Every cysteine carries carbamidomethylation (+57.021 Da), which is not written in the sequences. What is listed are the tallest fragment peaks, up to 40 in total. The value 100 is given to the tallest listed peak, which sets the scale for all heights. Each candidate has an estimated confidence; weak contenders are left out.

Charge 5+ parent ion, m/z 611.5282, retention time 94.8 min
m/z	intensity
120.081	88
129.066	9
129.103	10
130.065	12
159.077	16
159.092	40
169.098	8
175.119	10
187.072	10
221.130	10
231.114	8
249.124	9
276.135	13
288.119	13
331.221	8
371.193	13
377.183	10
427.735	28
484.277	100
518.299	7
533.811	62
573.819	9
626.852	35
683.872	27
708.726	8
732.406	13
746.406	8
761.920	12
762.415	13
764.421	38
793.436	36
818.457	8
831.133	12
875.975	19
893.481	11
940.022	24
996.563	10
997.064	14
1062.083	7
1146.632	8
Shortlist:
1) GAFTGEISPAMIKDIGVNWVILGHSERR 99%
PTMs: none | Chemical formula: C136H217N39O39S | Calculated monoisotopic mass: 3052.5917 Da | Bonds covered: 20 of 27 | Protein match: Triosephosphate isomerase (TPI1, A0A6J0UKQ9) | Residues whose order the peaks leave open: G1-A2, G5-E6, P9-A10, G16-V17, G23-E26
Identified fragments: y1 175.119, y2 331.221, y6^2 371.193, y7^2 427.735, y8^2 484.277, y9^2 533.811, y10^2 626.852, y11^2 683.872, y13^2 761.920, y14^2 818.457, y15^2 875.975, y16^2 940.022, y17^2 996.563, y18^2 1062.083, y20^3 764.421, y21^3 793.436, y22^3 831.133, b2 129.066, b3 276.135, b4 377.183, TG internal 159.077, PA internal 169.098, GE internal 187.072, FT-CO internal 221.130, FT-H2O internal 231.114, FT internal 249.124, TGE internal 288.119, Imm-F 120.081, Imm-W 159.092, y17^2 M+1 997.064

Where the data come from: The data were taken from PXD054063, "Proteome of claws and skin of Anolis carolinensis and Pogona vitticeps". Species listed for the study: Anolis carolinensis and Pogona vitticeps. Proteolysis was carried out with trypsin. Instrument: Orbitrap Exploris 480 (fragmentation by HCD).